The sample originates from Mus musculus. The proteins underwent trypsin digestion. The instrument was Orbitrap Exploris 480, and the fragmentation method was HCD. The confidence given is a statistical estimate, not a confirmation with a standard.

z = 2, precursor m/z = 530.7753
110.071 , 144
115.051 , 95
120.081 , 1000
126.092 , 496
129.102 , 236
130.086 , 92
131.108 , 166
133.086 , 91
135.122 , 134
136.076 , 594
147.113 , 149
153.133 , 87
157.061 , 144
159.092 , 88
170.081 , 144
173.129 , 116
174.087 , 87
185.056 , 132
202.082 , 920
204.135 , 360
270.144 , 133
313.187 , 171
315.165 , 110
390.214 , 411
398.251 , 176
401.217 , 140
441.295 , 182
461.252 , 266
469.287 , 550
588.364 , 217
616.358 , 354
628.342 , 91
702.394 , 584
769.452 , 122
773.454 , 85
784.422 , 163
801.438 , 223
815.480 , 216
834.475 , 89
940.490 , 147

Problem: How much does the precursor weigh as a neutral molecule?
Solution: 1059.536 Da, where the mass equals 2 times (m/z − 1.00728).

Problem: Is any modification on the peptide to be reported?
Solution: Yes, report malonylation on K4.

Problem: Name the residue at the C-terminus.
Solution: Lysine, symbol K.

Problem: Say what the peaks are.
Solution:
y1-H2O+ 129.102
y1-NH3+ 130.086
y1+ 147.113
immonium W 159.092
a2+ 174.087
b2-NH3+ 185.056
b2+ 202.082
y2+ 204.135
b3+ 315.165
y3+ 390.214
y4+ 461.252

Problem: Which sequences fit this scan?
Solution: SNIK(mal)AAWGK, firm

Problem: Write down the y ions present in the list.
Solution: y1, y2, y3 and y4.

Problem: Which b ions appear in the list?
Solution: b2 and b3.

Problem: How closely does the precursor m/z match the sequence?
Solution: Theoretical m/z 530.7747; mass error +1.1 ppm.

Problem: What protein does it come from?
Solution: Hemoglobin subunit alpha (Hba, P01942), residues 9 to 17; it is shared, with other genes numbering 7.